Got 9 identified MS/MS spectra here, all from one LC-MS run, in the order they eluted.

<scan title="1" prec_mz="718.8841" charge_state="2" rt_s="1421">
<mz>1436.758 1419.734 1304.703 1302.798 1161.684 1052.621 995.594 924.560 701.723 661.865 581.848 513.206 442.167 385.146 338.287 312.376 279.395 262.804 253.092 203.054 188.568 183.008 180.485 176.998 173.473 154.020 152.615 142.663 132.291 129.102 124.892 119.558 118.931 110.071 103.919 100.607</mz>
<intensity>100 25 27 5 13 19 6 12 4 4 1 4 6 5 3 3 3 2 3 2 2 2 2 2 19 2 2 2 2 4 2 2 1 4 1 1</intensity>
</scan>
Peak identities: 110.07 immonium H, 385.15 y3+, 442.17 y4+, 513.21 y5+, 924.56 b9+, 995.59 b10+, 1052.62 b11+, 1304.70 b13+, 1436.76 precursor+
Putative peptide: LKADRAGVLAGHDN (90%)
Mods: none
Explained intensity: 61%
Bond coverage: 4 of 13
Protein match: Guanine nucleotide-binding protein G(I)/G(S)/G(T) subunit beta-1 (GNB1, P62873)
Residues: 300-313
Measured neutral mass: 1435.754 Da

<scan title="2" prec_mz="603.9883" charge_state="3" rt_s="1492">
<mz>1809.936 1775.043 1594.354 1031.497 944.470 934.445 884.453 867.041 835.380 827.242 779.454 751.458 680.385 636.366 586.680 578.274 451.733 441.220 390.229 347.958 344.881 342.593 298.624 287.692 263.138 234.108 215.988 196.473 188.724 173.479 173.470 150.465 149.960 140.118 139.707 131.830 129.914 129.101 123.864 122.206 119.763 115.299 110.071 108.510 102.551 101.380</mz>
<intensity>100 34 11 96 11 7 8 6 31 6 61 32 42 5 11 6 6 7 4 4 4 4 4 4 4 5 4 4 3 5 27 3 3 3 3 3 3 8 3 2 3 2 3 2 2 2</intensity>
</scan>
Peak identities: 110.07 immonium H, 390.23 b8++, 441.22 y3+, 578.27 y4+, 680.39 b7+, 751.46 a8+, 779.45 b8+, 835.38 y7+, 934.45 y8+, 1031.50 y9+, 1809.94 precursor+
Putative peptide: RPGQGIAVPVGEAHRHE (90%)
Mods: none
Explained intensity: 65%
Bond coverage: 6 of 16
Protein match: Solute carrier family 38 member 10 (SLC38A10, Q9HBR0)
Residues: 482-498
Measured neutral mass: 1808.943 Da

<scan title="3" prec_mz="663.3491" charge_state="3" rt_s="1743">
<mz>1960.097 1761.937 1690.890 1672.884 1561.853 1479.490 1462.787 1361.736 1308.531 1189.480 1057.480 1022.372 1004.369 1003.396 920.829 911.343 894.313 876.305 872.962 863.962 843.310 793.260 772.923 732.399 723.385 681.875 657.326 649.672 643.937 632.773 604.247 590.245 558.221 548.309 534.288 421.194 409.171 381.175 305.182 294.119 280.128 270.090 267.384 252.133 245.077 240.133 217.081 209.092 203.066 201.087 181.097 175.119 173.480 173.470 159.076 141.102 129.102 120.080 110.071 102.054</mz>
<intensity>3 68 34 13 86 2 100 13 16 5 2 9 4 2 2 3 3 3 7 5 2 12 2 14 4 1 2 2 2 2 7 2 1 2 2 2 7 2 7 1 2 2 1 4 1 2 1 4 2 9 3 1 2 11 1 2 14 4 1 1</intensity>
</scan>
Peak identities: 102.05 a1+, 110.07 immonium H, 201.09 internal AE, 209.09 b2-H2O+, 280.13 b3-H2O+, 409.17 b4-H2O+, 421.19 y4+, 723.39 y13-NH3++, 772.92 y14-NH3++, 872.96 y16-NH3++, 1361.74 y12+, 1462.79 y13+, 1561.85 y14+, 1672.88 y15-H2O+, 1690.89 y15+, 1761.94 y16+
Putative peptide: EPAEVTTTVLVRRDHHGA (90%)
Mods: none
Explained intensity: 67%
Bond coverage: 6 of 17
Protein match: Intercellular adhesion molecule 1 (ICAM1, P05362)
Residues: 165-182
Measured neutral mass: 1987.025 Da

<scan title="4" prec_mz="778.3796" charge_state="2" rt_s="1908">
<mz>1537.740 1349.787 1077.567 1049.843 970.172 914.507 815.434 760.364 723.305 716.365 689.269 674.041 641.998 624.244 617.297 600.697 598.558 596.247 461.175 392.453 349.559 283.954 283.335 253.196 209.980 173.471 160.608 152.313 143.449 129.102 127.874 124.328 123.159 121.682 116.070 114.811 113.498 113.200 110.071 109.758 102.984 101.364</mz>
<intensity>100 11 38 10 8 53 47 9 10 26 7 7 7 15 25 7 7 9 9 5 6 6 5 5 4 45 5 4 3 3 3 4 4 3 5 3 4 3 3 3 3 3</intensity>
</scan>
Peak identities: 110.07 immonium H, 461.18 b4-H2O+, 617.30 y6+, 624.24 b5-H2O+, 716.37 y7+, 723.31 b6-H2O+, 815.43 y8+, 914.51 y9+, 1077.57 y10+
Putative peptide: EPDHYVVVGAQRDA (90%)
Mods: none
Explained intensity: 42%
Bond coverage: 5 of 13
Protein match: Transferrin receptor protein 1 (TFRC, P02786)
Residues: 398-411
Measured neutral mass: 1554.745 Da

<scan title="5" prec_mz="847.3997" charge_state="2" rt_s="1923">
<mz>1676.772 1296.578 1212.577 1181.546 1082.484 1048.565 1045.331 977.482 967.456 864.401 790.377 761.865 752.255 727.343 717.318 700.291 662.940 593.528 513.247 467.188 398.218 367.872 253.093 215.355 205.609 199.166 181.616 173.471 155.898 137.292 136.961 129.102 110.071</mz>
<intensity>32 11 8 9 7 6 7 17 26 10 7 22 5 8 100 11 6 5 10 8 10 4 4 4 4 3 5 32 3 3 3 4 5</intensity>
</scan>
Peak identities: 110.07 immonium H, 253.09 internal HD, 398.22 b3+, 467.19 internal HDVD, 513.25 b4+, 700.29 y6-NH3+, 717.32 y6+, 727.34 b6+, 864.40 b7+, 967.46 y8+, 977.48 b8+, 1082.48 y9+, 1181.55 y10+, 1296.58 y11+
Putative peptide: IFHDVDHIPESDRN (90%)
Mods: none
Explained intensity: 59%
Bond coverage: 6 of 13
Protein match: Beta-1,4-galactosyltransferase 5 (B4GALT5, O43286)
Residues: 231-244
Measured neutral mass: 1692.785 Da

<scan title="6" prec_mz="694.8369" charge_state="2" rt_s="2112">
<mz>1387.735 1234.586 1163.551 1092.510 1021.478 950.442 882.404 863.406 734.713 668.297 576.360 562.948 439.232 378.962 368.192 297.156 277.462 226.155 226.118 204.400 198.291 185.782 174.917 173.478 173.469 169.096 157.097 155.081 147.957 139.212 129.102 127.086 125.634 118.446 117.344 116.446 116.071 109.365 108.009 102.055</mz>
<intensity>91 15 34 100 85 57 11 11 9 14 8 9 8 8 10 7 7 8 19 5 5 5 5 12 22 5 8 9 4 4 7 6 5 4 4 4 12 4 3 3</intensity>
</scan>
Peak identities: 102.06 immonium E, 127.09 a2+, 155.08 b2+, 169.10 internal PA, 226.12 b3+, 297.16 b4+, 368.19 b5+, 439.23 b6+, 863.41 y7+, 950.44 y8+, 1021.48 y9+, 1092.51 y10+, 1163.55 y11+, 1234.59 y12+
Putative peptide: GPAAAASSLERETE (90%)
Mods: none
Explained intensity: 57%
Bond coverage: 6 of 13
Protein match: Protein transport protein Sec16A (SEC16A, O15027)
Residues: 1606-1619
Measured neutral mass: 1387.659 Da

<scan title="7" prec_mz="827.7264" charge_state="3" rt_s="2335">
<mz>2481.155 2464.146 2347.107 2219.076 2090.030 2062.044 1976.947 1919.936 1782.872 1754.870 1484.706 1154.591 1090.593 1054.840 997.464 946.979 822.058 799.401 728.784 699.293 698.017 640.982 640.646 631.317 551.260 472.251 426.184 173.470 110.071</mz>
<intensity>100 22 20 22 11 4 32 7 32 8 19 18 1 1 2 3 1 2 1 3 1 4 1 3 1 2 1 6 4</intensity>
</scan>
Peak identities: 110.07 immonium H, 472.25 b4+, 699.29 y6+, 799.40 b14++, 822.06 precursor-NH3+++, 997.46 y9+, 1154.59 b10+, 1484.71 b13+, 1754.87 a16+, 1782.87 b16+, 1919.94 b17+, 1976.95 b18+, 2062.04 a19+, 2090.03 b19+, 2219.08 b20+, 2481.16 precursor+
Putative peptide: RSLDRNLPSDSQDLGQHGLEED (90%)
Mods: none
Explained intensity: 80%
Bond coverage: 9 of 21
Protein match: Serglycin (SRGN, P10124)
Residues: 134-155
Measured neutral mass: 2480.157 Da

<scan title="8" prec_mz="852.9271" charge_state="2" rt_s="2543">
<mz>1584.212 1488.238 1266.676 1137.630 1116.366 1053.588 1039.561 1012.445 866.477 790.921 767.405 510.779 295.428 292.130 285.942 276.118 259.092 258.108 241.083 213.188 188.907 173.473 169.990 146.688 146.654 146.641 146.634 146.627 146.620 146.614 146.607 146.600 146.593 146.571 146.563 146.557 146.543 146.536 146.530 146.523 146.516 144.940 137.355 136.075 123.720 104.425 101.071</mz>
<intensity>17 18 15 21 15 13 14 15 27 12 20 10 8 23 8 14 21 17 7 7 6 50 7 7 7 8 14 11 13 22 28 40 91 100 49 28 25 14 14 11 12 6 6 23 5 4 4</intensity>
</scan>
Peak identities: 101.07 immonium Q, 136.08 immonium Y, 258.11 y2-H2O+, 259.09 y2-NH3+, 276.12 y2+, 510.78 b10-H2O++, 767.41 b7+, 866.48 b8+, 1137.63 b11+, 1266.68 b12+
Putative peptide: APKDQQVVTAVEYQE (90%)
Mods: none
Explained intensity: 19%
Bond coverage: 5 of 14
Protein match: Junctional adhesion molecule B (JAM2, P57087)
Residues: 31-45
Measured neutral mass: 1703.840 Da

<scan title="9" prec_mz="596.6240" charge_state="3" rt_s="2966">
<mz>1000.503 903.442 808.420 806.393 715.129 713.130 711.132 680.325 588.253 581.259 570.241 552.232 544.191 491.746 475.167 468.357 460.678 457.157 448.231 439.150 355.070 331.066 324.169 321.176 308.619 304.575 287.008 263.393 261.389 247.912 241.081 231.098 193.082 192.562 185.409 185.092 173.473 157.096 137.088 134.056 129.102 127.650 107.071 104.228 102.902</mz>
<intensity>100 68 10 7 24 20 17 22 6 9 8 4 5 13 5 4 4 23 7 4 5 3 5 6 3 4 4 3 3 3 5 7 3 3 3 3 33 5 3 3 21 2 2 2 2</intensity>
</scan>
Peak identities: 157.10 internal SP-CO, 185.09 internal SP, 193.08 y2+, 231.10 a2+, 241.08 b2-H2O+, 321.18 y3+, 457.16 b4-H2O+, 475.17 b4+, 491.75 y9-H2O++, 570.24 b5-H2O+, 581.26 internal PPQEE, 588.25 b5+, 680.33 internal PPQEEV, 806.39 y7+, 903.44 y8+, 1000.50 y9+
Putative peptide: EETDLISPPQEEVKSS (90%)
Mods: none
Explained intensity: 59%
Bond coverage: 7 of 15
Protein match: Trans-Golgi network integral membrane protein 2 (TGOLN2, O43493)
Residues: 300-315
Measured neutral mass: 1786.850 Da

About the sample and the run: The sample material stems from Homo sapiens. Peptides presented by HLA-DQ8 were immunopurified from one EBV-transformed B lymphoblastoid cell line to identify linear, spliced and modified peptides. The design is a single sample split into HPLC fractions, with no comparison between conditions. Sample details: material: B lymphoblastoid cells (EBV-transformed), HLA-DQ8 immunopurified peptides; extract: anti-HLA-DQ immunoaffinity, acid elution. Was there a digestion step? No, the peptides were measured without protease treatment. Data were collected on Orbitrap Fusion.